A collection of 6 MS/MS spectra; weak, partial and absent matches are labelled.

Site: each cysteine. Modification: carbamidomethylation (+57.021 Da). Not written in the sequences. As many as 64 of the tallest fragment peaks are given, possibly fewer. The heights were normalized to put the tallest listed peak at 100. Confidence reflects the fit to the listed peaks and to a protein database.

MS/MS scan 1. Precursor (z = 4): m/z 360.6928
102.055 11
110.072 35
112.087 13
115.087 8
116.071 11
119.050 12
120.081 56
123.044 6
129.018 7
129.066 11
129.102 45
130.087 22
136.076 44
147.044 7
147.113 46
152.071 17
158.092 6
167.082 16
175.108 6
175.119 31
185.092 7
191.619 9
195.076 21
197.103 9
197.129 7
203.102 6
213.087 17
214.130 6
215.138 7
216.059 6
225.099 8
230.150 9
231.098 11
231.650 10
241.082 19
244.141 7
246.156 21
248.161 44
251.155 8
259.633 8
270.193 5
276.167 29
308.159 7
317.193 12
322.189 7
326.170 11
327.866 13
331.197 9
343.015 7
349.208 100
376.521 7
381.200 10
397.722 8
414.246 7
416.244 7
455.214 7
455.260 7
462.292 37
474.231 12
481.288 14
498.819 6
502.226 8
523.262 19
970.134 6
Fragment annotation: -
Proposed sequence: no reliable match

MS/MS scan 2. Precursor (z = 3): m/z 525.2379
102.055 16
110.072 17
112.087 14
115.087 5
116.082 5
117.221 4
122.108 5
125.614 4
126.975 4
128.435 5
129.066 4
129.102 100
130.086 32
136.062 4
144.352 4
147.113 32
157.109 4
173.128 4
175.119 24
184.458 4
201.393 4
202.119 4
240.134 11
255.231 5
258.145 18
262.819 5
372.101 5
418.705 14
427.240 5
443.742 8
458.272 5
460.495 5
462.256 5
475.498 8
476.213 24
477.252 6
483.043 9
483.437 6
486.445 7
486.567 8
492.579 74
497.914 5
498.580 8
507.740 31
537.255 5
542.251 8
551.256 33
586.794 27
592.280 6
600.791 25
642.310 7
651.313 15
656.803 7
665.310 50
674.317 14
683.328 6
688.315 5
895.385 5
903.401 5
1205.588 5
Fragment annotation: -
Proposed sequence: unknown

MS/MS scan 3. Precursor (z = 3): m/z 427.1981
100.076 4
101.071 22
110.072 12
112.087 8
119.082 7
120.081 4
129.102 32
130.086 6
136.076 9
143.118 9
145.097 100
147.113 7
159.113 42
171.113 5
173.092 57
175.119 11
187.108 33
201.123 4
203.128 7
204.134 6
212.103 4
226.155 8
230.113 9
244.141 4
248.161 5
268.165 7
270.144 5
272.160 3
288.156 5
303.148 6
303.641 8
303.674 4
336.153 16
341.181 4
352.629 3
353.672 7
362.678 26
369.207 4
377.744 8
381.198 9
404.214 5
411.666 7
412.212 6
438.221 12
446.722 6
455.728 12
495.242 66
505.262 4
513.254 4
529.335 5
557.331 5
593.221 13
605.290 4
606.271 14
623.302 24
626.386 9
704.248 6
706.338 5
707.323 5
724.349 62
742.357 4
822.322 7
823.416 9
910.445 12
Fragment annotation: y1 +R (175.12), y5 (593.22), y7 +TQ (822.32), y7²⁺ (411.67), b2 +TA (173.09), b3 +V (272.16), y2-H3PO4 (244.14), y3-H3PO4 (381.20), y4-H3PO4 (438.22), y5-H3PO4 (495.24), y6-H3PO4 (623.30), y6-NH3 (704.25), y6-NH3²⁺ (352.63), y7-H3PO4 (724.35), y7-H3PO4²⁺ (362.68), y8-H3PO4 (823.42), y8-H3PO4²⁺ (412.21), y9-H3PO4 (910.45), y9-H3PO4²⁺ (455.73), y10-H3PO4²⁺ (505.26), b4-H2O (341.18), a2 (145.10), internal AV-CO (143.12), internal VS-CO (159.11), internal AV (171.11), internal VS (187.11), internal VT (201.12), internal TQ-H2O (212.10), internal TQ (230.11), internal SVT-H2O (270.14), internal SVT (288.16), imm Q (101.07), imm H (110.07), imm R-NH3 (112.09)
Proposed sequence: TAVSVTQGGHS[+79.9663]R
Probability correct: 99%
Mods: phosphorylation on S11; Bond coverage: 5 of 11; Protein match: Pre-B-cell leukemia transcription factor 2 (PBX2, P40425); Residues the ladder does not order: T1-A2, S4-V5, T6-Q7, G8-S11

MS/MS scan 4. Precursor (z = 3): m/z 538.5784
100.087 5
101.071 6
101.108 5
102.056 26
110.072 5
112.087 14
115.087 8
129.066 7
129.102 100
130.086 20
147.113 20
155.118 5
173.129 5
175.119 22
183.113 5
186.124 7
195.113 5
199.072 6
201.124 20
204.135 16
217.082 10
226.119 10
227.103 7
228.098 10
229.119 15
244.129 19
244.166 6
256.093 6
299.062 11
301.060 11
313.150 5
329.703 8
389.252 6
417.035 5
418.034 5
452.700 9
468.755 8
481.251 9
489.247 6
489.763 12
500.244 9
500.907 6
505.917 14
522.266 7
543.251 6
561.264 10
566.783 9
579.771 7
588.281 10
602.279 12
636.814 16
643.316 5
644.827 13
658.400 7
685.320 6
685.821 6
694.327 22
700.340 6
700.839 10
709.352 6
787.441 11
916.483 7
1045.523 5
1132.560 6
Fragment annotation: -
Proposed sequence: none found

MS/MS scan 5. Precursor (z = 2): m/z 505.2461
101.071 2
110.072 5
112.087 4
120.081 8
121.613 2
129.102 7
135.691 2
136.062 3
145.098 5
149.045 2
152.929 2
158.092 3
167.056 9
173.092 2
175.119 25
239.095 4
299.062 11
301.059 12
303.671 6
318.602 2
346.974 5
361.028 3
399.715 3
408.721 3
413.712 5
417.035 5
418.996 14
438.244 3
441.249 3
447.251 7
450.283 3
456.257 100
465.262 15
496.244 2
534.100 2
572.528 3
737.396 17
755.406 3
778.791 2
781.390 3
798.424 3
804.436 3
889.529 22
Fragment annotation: -
Proposed sequence: not identified

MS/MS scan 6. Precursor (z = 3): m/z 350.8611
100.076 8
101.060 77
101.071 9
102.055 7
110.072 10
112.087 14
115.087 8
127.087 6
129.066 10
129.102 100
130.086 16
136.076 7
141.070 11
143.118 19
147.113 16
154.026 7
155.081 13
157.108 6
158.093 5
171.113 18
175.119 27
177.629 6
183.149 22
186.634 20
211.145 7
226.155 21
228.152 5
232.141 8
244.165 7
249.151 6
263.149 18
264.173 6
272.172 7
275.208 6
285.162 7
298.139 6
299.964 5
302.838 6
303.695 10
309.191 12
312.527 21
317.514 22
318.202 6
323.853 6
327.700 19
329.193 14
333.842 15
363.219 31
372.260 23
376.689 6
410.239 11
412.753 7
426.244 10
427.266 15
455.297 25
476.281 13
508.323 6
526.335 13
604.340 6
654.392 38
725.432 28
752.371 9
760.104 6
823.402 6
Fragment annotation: y1 +K (147.11), y2 +K (275.21), y3 +P (372.26), y3²⁺ (186.63), y7 (752.37), y7²⁺ (376.69), y8 +A (823.40), b5 (427.27), y1-H2O (129.10), y1-NH3 (130.09), y4-H3PO4 (455.30), y4-H3PO4²⁺ (228.15), y5-H3PO4 (526.34), y7-H3PO4 (654.39), y7-H3PO4²⁺ (327.70), y8-H3PO4 (725.43), y8-H3PO4²⁺ (363.22), y9-H3PO4²⁺ (412.75), b2-NH3 (211.15), b5-NH3 (410.24), prec-H3PO4³⁺ (318.20)
Proposed sequence: KVAGAAT[+79.9663]PKK
Probability correct: 99%
Mods: phosphorylation on T7; Bond coverage: 6 of 9; Protein match: Histone H1.3 (H1-3, P16402); Residues the ladder does not order: K1-V2, G4-A5, A6-T7

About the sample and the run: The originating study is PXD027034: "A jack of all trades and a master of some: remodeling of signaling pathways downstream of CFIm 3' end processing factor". Derived from Homo sapiens. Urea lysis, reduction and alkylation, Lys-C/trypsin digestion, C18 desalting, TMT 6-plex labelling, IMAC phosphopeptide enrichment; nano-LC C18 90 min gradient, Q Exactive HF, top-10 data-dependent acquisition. For these measurements the instrument was Q Exactive HF.